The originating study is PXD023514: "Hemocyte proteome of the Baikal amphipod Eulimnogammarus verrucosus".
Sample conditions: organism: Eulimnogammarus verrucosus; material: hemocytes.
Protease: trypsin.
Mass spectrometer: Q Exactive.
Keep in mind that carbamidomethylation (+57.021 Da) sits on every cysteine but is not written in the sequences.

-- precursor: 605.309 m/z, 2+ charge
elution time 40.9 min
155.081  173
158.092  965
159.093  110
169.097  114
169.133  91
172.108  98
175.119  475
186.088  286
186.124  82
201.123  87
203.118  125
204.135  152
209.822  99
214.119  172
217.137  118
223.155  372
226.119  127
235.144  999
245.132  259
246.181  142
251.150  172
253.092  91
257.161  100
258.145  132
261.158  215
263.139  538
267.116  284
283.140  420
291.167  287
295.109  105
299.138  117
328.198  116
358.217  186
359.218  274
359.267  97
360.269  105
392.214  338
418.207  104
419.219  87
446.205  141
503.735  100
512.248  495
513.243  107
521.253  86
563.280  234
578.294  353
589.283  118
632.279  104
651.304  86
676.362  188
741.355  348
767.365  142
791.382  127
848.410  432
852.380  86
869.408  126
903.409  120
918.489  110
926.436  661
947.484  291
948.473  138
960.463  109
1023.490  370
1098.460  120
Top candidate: VYVGDLGSSANK 99%
PTMs: none | Residues the ladder does not order: V1-Y2, G4-D5, G7-S8, S9-A10, N11-K12
Labelled peaks: a2 = 235.144; b2-H2O = 245.132; internal-LGS = 258.145; y2 = 261.158; b2 = 263.139; y4 = 419.219; y6 = 563.280; y7 = 676.362; b8 = 791.382; y9 = 848.410; y10 = 947.484